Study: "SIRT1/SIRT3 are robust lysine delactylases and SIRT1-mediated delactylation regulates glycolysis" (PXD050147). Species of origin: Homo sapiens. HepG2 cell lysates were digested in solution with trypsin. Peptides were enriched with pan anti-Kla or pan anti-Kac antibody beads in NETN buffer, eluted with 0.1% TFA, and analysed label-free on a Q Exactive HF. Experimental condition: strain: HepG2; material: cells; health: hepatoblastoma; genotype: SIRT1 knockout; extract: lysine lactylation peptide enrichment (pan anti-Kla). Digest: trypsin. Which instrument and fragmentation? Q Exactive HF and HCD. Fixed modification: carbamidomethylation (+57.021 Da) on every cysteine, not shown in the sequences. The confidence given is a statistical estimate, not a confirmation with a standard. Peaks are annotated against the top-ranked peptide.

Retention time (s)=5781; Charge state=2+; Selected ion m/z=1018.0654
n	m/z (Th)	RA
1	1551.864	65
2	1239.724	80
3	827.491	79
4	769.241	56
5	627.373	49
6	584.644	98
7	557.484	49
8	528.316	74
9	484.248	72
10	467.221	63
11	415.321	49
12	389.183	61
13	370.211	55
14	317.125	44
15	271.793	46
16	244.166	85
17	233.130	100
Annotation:
* 244.17 = y(2) +PK
* 528.32 = y(5) +LGN
* 627.37 = y(6) +V
* 827.49 = y(7) +K(lac)
* 1239.72 = y(11)
* 1551.86 = y(14) +PTN
* 370.21 = b(4)
* 484.25 = b(5) +N
* 467.22 = b(5)-NH3
Call: ALGQNPTNAEVLK(lac)VLGNPK - 0.40
Precursor neutral mass: 2034.116 Da